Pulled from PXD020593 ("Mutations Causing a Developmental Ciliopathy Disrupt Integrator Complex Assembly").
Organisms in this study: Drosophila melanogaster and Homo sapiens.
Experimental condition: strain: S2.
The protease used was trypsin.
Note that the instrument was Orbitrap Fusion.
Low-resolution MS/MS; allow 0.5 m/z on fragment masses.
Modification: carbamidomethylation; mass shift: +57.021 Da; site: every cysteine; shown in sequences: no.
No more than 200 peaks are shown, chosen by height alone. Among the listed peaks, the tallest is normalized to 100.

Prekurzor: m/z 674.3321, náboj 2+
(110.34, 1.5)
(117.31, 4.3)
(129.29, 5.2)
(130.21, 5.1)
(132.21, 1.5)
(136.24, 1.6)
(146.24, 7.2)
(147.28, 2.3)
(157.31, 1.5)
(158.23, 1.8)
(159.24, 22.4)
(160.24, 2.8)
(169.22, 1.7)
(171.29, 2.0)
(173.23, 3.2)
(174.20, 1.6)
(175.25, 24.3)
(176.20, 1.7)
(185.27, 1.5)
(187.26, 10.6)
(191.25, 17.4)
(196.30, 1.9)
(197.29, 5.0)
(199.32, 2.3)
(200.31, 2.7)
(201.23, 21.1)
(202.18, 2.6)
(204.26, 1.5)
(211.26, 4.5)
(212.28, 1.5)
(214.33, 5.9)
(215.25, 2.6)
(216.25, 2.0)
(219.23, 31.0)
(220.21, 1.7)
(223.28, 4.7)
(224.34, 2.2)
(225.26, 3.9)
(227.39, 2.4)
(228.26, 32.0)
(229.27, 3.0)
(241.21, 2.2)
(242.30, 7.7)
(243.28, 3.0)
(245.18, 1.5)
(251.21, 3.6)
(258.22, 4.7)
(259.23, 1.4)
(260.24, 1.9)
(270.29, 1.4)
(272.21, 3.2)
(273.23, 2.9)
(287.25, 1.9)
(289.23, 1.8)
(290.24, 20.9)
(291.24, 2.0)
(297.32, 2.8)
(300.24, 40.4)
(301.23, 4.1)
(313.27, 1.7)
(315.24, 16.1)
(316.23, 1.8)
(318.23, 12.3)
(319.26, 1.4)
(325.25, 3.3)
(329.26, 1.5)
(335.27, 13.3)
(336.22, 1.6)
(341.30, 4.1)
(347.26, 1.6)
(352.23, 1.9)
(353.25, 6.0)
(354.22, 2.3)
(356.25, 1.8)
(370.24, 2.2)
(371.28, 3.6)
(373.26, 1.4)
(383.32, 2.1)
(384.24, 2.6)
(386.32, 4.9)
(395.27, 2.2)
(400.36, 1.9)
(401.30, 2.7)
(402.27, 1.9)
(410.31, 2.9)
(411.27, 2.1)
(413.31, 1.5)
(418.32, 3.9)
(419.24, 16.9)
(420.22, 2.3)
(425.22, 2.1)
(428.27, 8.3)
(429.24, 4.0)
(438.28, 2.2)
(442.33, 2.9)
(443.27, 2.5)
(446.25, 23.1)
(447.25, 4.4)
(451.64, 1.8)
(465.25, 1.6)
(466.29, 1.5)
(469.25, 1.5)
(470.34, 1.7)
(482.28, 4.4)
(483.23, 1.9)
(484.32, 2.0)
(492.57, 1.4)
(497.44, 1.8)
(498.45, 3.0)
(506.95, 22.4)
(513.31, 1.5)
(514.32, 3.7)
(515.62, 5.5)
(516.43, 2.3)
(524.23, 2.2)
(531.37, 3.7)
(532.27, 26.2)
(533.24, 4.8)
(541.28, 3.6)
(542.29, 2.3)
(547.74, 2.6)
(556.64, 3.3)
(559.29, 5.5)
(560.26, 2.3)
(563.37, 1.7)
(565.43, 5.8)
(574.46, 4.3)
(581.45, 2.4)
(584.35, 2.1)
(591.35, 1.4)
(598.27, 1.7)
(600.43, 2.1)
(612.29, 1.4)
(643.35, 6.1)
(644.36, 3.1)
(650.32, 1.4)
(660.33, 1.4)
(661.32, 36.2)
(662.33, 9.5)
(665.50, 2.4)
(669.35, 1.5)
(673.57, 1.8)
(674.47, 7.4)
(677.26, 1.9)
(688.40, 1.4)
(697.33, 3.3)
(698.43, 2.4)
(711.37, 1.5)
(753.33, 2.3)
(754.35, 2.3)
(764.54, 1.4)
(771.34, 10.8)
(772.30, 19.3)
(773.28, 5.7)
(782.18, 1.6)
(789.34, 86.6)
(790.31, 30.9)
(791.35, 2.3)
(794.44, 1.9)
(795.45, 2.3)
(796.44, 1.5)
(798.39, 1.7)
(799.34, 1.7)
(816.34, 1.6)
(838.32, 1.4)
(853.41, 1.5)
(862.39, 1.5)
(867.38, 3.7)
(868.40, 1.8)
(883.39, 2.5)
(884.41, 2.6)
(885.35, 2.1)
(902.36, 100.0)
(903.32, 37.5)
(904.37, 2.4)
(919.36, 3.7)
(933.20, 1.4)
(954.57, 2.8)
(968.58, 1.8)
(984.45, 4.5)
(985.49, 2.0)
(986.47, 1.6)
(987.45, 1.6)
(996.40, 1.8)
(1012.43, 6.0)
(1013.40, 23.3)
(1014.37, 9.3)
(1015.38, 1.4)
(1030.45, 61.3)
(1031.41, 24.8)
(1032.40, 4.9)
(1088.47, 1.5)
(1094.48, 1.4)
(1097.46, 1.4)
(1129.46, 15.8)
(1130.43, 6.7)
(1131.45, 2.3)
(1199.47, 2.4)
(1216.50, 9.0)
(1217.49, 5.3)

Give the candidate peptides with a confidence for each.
{"MSVQIQELEDR": "99%"}

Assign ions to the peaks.
175.25: y1, 191.25: a2, 201.23: b2-H2O, 219.23: b2, 290.24: y2 or a3, 300.24: b3-H2O, 318.23: b3, 418.32: a4, 419.24: y3, 420.22: y3 isotope, 428.27: b4-H2O, 446.25: b4, 447.25: b4 isotope, 506.95: y8-H2O(2+), 514.32: y4-H2O, 532.27: y4, 533.24: y4 isotope, 541.28: b5-H2O, 559.29: b5, 560.26: b5 isotope, 643.35: y5-H2O, 661.32: y5, 662.33: y5 isotope, 771.34: y6-H2O, 772.30: y6-NH3, 773.28: y6-NH3 isotope, 789.34: y6, 790.31: y6 isotope, 902.36: y7, 903.32: y7 isotope, 1013.40: y8-NH3, 1014.37: y8-NH3 isotope, 1030.45: y8, 1031.41: y8 isotope, 1129.46: y9, 1130.43: y9 isotope, 1216.50: y10, 1217.49: y10 isotope

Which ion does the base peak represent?
Identity of m/z 902.36: y7 - the last 7 residues (IQELEDR), charge 1+.

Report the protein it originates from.
GM01970p (Rrp46, Q95TW1, Drosophila melanogaster), residues 102 to 112.

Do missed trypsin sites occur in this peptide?
No.

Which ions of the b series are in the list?
b2, b3, b4 and b5.